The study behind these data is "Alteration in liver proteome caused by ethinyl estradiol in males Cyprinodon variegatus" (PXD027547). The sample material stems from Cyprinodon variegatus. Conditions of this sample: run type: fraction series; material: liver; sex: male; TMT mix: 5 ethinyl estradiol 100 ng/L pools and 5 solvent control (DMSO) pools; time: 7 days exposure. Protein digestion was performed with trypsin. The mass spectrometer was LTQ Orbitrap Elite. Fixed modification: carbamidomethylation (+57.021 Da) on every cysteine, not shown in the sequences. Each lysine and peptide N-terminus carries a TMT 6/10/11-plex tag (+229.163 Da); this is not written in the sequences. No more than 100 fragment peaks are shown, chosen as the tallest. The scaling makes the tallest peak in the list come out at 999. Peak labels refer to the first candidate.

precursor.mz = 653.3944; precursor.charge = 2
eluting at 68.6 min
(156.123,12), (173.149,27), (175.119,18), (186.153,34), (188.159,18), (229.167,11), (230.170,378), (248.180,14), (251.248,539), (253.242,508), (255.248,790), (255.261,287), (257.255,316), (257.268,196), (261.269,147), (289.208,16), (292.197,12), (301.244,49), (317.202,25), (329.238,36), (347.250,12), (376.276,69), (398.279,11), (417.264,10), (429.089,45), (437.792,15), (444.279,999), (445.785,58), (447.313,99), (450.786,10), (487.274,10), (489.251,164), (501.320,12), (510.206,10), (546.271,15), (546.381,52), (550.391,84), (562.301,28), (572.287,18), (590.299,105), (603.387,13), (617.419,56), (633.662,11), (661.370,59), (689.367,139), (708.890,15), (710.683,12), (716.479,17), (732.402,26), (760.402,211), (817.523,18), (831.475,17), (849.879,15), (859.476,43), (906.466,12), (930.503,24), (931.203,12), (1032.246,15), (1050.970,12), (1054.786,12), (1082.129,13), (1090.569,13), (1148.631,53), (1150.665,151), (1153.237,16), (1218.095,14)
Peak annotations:
* 376.28 = y1
* 447.31 = y2
* 546.38 = y3
* 617.42 = y4
* 716.48 = y5
* 317.20 = b1
* 489.25 = b3
* 590.30 = b4
* 689.37 = b5
* 760.40 = b6
* 859.48 = b7
* 930.50 = b8
* 572.29 = b4-H2O
* 289.21 = a1
* 562.30 = a4
* 661.37 = a5
* 831.48 = a7
* 230.17 = intact tag
Putative peptide: SGDTVAVAK [high]
Formula: C51[13C]8H102N12[15N]2O18
Mass error: +2.8 ppm
Matched intensity: 24%
Bond coverage: 7 of 8
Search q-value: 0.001
From protein: Indoleamine 2,3-dioxygenase 1 (A0A3Q2CRU4)
Residues: 192-200
Taxon: Cyprinodon variegatus
Order not shown by the fragments: G2-D3